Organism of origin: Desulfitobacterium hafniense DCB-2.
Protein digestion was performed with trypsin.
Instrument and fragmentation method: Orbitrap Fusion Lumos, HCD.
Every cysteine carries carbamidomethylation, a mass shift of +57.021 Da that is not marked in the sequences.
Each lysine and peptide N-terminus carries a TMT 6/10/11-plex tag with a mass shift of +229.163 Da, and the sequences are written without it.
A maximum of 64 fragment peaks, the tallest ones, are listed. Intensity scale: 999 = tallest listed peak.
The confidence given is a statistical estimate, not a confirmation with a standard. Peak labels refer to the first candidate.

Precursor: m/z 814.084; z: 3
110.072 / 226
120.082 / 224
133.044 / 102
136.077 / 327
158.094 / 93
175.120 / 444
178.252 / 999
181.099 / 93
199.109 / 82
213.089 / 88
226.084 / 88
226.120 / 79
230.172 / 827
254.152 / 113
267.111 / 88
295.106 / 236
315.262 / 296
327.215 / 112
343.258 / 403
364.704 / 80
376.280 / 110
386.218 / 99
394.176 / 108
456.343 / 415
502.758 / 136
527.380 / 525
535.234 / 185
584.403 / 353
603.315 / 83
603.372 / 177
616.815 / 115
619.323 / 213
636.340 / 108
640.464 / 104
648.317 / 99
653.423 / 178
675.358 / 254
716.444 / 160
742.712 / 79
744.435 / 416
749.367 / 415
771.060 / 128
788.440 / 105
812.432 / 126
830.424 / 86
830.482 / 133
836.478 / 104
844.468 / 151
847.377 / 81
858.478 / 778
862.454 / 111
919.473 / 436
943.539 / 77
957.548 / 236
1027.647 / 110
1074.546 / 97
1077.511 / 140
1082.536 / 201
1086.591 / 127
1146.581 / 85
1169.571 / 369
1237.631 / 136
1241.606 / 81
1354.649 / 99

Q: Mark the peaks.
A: 133.044: immonium C(cam) | 136.077: immonium Y | 158.094: y1-17 | 175.120: y1 | 230.172: cleaved tag | 315.262: a1 | 343.258: b1 | 456.343: b2 | 527.380: b3 | 535.234: y4 | 584.403: b4 | 648.317: y5 | 744.435: b5 | 749.367: y6 | 830.482: a6 | 858.478: b6 | 862.454: y7 | 919.473: y8 | 957.548: b7 | 1082.536: y9 | 1086.591: b8 | 1169.571: y10 | 1354.649: y12

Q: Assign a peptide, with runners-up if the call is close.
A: IIAGCNVENASYGLTICAER, confident

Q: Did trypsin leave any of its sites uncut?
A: No site was missed.

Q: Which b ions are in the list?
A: b1, b2, b3, b4, b5, b6, b7 and b8.

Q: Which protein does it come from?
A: Cytidine deaminase (Dhaf_4276, B8FUL1), residues 46 to 65.